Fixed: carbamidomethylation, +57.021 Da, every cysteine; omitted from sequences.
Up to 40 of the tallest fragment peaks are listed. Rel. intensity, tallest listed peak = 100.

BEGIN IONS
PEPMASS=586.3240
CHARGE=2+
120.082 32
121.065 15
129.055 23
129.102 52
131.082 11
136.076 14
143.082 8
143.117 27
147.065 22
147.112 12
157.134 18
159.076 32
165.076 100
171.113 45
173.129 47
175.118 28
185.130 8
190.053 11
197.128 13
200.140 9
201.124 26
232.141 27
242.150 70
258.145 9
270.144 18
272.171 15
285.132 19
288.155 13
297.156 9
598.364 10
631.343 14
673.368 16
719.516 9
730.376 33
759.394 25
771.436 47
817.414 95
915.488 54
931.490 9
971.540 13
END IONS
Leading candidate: GLAISGGGIVDGR
P(correct): 0.50
Other possibilities: GLALSGGGIVDGR 0.50
Leucine and isoleucine cannot be told apart here.
Ions assigned, assuming the first: 143.12 = a2, 171.11 = b2, 175.12 = y1, 232.14 = y2, 242.15 = b3, 258.15 = internal-ISG, 673.37 = y7, 730.38 = y8, 817.41 = y9

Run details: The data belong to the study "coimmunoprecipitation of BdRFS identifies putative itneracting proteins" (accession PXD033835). organism=Brachypodium distachyon. Cleavage enzyme: trypsin. The instrument used was Q Exactive HF. Fragments with a clear isotope pattern were recalculated as singly charged ions.